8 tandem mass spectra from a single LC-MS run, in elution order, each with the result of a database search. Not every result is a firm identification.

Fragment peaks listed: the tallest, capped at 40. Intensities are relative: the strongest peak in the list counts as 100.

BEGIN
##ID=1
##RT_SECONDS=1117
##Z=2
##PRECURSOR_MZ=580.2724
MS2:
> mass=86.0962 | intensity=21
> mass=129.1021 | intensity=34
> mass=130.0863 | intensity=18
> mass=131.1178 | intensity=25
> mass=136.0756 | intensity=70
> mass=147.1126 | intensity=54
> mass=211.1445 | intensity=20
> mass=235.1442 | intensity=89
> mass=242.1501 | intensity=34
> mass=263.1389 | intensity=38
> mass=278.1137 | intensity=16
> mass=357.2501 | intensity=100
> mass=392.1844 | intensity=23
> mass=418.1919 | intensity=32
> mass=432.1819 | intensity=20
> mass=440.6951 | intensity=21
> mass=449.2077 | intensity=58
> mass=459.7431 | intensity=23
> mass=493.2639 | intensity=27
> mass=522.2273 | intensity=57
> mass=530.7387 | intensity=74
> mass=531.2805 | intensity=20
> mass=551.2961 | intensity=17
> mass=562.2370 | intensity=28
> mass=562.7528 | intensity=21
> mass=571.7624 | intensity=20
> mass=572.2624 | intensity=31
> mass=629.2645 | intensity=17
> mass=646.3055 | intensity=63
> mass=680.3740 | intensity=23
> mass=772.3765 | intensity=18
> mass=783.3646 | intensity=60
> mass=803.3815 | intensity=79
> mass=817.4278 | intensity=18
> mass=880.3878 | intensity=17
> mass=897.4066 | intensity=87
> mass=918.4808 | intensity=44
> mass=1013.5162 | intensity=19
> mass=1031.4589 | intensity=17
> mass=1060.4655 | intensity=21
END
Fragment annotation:
- y1, 147.11
- y4, 418.19
- y5, 531.28
- y6, 646.31
- y7, 783.36
- y7(2+), 392.18
- y8, 897.41
- y8(2+), 449.21
- y9, 1060.47
- y9(2+), 530.74
- b2, 263.14
- b5, 629.26
- y1-H2O, 129.10
- y1-NH3, 130.09
- y8-NH3, 880.39
- y8-NH3(2+), 440.70
- y9-NH3(2+), 522.23
- a2, 235.14
- prec-NH3(2+), 571.76
- internal YN, 278.11
- immonium L/I, 86.10
- immonium Y, 136.08
Candidates, best first:
* VYNHDLSD(-h2o)SK 55%
* VYNHDLS(-h2o)DSK 15%
* VYNHDLSDS(-h2o)K 15%
The site of the modification is ambiguous.

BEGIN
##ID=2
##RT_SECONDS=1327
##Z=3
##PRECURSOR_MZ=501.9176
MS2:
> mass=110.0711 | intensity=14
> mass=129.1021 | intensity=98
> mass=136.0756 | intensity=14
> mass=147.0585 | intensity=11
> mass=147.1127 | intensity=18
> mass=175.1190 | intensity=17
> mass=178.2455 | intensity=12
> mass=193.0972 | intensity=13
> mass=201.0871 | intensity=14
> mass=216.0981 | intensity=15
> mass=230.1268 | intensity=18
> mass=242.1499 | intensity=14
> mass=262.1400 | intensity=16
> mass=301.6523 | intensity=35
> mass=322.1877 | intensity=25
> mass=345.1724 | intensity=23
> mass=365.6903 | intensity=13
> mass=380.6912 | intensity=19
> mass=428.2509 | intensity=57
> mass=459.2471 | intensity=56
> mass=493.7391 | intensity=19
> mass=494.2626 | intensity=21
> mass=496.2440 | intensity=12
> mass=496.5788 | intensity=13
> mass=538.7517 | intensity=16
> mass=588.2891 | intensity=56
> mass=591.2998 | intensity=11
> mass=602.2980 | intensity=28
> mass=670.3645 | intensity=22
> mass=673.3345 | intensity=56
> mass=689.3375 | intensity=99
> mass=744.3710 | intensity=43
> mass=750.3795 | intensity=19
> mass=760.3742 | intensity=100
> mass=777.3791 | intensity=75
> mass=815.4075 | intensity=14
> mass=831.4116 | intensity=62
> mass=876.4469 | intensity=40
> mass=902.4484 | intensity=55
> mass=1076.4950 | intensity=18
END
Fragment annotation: none made
Candidates, best first: no confident match

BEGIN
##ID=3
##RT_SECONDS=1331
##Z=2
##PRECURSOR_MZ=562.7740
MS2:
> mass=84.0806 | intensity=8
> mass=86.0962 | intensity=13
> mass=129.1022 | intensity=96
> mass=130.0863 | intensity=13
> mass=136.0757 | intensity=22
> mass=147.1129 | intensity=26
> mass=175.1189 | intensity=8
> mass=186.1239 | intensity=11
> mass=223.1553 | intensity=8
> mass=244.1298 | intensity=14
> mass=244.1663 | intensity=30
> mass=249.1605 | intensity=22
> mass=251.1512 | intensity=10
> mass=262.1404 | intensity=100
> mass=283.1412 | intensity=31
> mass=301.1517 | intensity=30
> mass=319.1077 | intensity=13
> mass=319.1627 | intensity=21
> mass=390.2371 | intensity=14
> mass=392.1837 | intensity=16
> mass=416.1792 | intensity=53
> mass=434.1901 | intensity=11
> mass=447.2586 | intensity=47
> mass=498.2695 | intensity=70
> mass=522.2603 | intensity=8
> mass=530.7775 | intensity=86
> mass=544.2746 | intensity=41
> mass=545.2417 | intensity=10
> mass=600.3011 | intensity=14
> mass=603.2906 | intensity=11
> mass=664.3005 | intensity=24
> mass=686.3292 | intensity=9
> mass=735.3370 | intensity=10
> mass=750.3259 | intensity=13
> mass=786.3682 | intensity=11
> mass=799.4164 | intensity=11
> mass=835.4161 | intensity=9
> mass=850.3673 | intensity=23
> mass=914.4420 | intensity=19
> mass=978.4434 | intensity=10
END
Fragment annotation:
- y1, 147.11
- y2, 262.14
- y4, 522.26
- b4, 603.29
- b5, 750.33
- b7, 978.44
- y1-H2O, 129.10
- y1-NH3, 130.09
- y2-H2O, 244.13
- b5-CH4SO, 686.33
- b6-CH4SO, 799.42
- b7-CH4SO, 914.44
- prec-CH4SO(2+), 530.78
- immonium K-NH3, 84.08
- immonium L/I, 86.10
- immonium Y, 136.08
Candidates, best first:
* (+26)-RYQEM(ox)IDK 75%
* another sequence or form 25%

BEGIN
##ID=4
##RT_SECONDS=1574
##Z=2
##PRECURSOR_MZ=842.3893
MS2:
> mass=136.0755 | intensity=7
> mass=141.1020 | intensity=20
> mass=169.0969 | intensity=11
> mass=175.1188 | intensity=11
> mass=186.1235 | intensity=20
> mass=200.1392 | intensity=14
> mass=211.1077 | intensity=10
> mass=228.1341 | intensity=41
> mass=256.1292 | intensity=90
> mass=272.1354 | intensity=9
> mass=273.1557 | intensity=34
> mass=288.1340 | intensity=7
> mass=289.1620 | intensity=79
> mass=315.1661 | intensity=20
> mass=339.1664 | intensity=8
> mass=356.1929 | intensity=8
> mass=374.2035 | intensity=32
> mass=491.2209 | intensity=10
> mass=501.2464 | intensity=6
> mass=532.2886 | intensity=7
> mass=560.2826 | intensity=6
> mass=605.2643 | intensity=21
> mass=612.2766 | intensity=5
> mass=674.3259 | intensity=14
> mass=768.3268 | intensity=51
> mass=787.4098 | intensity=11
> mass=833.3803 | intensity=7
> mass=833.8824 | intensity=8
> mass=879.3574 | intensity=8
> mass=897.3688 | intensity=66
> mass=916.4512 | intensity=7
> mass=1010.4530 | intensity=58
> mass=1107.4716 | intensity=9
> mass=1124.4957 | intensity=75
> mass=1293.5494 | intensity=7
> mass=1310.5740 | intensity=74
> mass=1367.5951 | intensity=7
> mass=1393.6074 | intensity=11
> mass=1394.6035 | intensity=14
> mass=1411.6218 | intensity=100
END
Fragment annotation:
- y1, 175.12
- y2, 289.16
- y4, 491.22
- y5, 605.26
- y6, 768.33
- y7, 897.37
- y8, 1010.45
- y9, 1124.50
- y10, 1310.57
- y11, 1411.62
- b2, 273.16
- b3, 374.20
- b4, 560.28
- b5, 674.33
- b6, 787.41
- b7, 916.45
- y2-NH3, 272.14
- y7-H2O, 879.36
- y9-NH3, 1107.47
- y10-NH3, 1293.55
- y11-H2O, 1393.61
- y11-NH3, 1394.60
- b2-NH3, 256.13
- b3-H2O, 356.19
- a4, 532.29
- prec-H2O(2+), 833.38
- prec-NH3(2+), 833.88
- internal NL-CO, 200.14
- internal NL, 228.13
- internal TW, 288.13
- immonium Y, 136.08
Candidates, best first:
* SK(cam)TWNLEYNSDNR 55%
* (cam)-SKTWNLEYNSDNR 20%
* another sequence or form 25%
The site of the modification is ambiguous.

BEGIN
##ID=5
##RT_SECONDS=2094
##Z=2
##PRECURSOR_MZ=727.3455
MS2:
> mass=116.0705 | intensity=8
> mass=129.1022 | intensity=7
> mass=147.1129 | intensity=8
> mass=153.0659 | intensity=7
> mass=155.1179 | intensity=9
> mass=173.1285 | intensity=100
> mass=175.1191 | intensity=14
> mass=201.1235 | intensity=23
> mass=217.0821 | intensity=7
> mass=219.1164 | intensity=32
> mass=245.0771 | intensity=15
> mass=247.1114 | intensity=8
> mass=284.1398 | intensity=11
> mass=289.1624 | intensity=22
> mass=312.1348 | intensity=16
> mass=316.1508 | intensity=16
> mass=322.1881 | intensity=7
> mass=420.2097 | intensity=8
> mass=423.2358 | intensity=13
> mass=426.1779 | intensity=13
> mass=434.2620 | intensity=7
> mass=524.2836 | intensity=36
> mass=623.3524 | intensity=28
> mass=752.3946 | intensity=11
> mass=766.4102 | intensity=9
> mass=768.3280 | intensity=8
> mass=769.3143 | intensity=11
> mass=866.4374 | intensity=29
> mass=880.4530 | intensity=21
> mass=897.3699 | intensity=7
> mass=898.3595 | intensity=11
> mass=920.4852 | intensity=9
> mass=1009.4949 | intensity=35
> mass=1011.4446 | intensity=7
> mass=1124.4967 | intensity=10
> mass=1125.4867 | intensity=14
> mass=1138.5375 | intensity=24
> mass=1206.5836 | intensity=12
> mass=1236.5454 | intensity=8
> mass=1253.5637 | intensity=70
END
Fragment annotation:
- y1, 175.12
- y2, 322.19
- y3, 423.24
- y4, 524.28
- y5, 623.35
- y6, 766.41
- y7, 880.45
- y8, 1009.49
- y9, 1138.54
- y10, 1253.56
- b2, 201.12
- b3, 316.15
- y10-NH3, 1236.55
- a2, 173.13
- internal DE-CO, 217.08
- internal DE, 245.08
Candidates, best first:
* SIDEENE(me)VTTFR 45%
* SIDEE(me)NEVTTFR 45%
The site of the modification is ambiguous.

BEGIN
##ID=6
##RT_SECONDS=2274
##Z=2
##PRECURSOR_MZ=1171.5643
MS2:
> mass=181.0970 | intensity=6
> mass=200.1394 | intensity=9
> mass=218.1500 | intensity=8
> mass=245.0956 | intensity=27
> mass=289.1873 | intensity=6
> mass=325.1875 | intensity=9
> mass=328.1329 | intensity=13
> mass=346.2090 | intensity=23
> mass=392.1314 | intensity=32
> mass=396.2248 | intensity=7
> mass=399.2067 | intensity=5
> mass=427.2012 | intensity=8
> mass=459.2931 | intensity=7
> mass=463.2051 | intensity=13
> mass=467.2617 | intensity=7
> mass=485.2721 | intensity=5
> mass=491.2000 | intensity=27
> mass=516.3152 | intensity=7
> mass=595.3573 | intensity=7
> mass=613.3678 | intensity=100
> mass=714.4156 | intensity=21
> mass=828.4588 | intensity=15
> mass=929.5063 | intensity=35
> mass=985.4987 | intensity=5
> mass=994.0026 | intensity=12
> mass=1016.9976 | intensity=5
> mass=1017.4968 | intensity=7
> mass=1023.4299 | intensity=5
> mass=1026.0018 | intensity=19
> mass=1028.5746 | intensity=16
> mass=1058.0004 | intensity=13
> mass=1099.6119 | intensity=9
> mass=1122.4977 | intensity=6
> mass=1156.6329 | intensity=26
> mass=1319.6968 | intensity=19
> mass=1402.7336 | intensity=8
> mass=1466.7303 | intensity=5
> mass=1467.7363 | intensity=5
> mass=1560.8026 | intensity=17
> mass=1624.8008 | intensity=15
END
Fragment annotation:
- y2, 218.15
- y3, 289.19
- y4, 346.21
- y5, 459.29
- y6, 516.32
- y7, 613.37
- y8, 714.42
- y9, 828.46
- y10, 929.51
- y11, 1028.57
- y12, 1099.61
- y13, 1156.63
- y14, 1319.70
- y15, 1466.73
- y17, 1624.80
- y21(2+), 1058.00
- b3, 325.19
- b9, 1023.43
- y15-CH4SO, 1402.73
- y17-CH4SO, 1560.80
- y21-CH4SO(2+), 1026.00
- b10-CH4SO, 1122.50
- a2, 200.14
- internal PMM(diox), 392.13
- internal PGLGA, 396.22
- internal PGLGAA, 467.26
- internal PMM(diox)V, 491.20
- y15 iso1, 1467.74
Candidates, best first:
* NLPMM(diox)VGTM(ox)YGAVTNTPGLGAAK 50%
* NLPM(diox)MVGTM(ox)YGAVTNTPGLGAAK 40%
The site of the modification is ambiguous.

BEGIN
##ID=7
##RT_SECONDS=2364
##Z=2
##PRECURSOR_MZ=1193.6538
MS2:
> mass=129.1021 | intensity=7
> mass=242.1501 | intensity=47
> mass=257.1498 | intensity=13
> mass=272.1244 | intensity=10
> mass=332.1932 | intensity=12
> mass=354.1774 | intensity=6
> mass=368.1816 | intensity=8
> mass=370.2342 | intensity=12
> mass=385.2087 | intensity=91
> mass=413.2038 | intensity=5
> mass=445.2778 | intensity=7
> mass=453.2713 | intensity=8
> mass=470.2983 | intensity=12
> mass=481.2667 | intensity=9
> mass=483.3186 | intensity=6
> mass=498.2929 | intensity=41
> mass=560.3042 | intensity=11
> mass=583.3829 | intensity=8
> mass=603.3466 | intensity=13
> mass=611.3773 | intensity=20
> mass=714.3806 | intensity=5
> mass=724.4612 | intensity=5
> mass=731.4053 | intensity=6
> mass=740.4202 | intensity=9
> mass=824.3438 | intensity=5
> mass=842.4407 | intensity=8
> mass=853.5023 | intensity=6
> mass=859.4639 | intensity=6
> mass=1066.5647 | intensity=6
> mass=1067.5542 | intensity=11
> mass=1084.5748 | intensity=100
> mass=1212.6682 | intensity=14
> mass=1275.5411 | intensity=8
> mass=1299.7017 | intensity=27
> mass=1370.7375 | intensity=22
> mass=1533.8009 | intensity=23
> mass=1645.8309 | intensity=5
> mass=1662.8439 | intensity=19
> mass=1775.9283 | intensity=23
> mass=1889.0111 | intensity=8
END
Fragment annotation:
- y3, 332.19
- y4, 445.28
- y6, 603.35
- y7, 731.41
- y8, 859.46
- y10, 1084.57
- y11, 1212.67
- y12, 1299.70
- y13, 1370.74
- y14, 1533.80
- y15, 1662.84
- y16, 1775.93
- y17, 1889.01
- b2, 242.15
- b3, 385.21
- b4, 498.29
- b5, 611.38
- b6, 724.46
- b7, 853.50
- y1-H2O, 129.10
- y7-NH3, 714.38
- y8-NH3, 842.44
- y10-H2O, 1066.56
- y10-NH3, 1067.55
- y15-NH3, 1645.83
- b3-NH3, 368.18
- b4-NH3, 481.27
- a4, 470.30
- a5, 583.38
- internal E(me)L, 257.15
- internal QE(me), 272.12
- internal PQQ, 354.18
- internal E(me)LI, 370.23
- internal E(me)LIL, 483.32
Candidates, best first:
* IQE(me)LILEYASKPQQQGTLGQK 90%
Chemical formula: C106H176N28O34
Precursor mass error: +1.1 ppm

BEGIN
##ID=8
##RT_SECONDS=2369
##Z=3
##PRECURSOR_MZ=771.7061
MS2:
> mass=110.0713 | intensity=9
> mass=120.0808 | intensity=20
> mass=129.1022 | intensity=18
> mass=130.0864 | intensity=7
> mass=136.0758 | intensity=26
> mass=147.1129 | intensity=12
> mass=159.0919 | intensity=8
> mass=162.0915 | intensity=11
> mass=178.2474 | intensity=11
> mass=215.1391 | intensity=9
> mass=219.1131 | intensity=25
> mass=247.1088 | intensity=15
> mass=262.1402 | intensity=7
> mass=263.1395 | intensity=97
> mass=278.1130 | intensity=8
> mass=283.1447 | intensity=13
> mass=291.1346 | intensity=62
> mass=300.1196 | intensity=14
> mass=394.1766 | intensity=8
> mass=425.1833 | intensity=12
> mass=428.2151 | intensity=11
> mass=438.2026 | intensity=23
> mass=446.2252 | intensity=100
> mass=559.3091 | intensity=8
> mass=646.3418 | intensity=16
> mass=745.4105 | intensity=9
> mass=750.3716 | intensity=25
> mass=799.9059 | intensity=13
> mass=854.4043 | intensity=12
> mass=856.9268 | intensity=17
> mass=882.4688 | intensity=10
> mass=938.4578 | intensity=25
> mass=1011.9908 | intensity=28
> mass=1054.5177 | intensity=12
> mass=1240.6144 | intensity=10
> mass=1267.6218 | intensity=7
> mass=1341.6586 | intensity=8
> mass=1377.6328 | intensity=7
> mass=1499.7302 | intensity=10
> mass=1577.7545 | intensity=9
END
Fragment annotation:
- y1, 147.11
- y2, 262.14
- y4, 446.23
- y5, 559.31
- y6, 646.34
- y7, 745.41
- y8, 882.47
- y11, 1240.61
- y12, 1341.66
- y14, 1499.73
- y14(2+), 750.37
- y15(2+), 799.91
- y16(2+), 856.93
- y17(2+), 938.46
- y18(2+), 1011.99
- b2, 291.13
- b3, 438.20
- y1-H2O, 129.10
- y1-NH3, 130.09
- y4-H2O, 428.22
- a2, 263.14
- internal YN, 278.11
- internal PSD, 300.12
- internal FYN, 425.18
- immonium H, 110.07
- immonium F, 120.08
- immonium Y, 136.08
Candidates, best first:
* (+26)-TYFYNVSATKDDHVSIPSDK 80%
* another sequence or form 20%

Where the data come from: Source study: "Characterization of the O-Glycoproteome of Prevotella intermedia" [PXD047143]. Organism: Prevotella intermedia ATCC 25611 = DSM 20706. Cells lysed and fractionated; SDS-PAGE into 12 gel segments, in-gel trypsin digestion; Dionex UHPLC with Orbitrap Fusion Lumos, FAIMS, HCD/CID/ETD/EThcD. Recorded for this sample: strain: ATCC 25611. Protease: trypsin. Run on Orbitrap Fusion Lumos.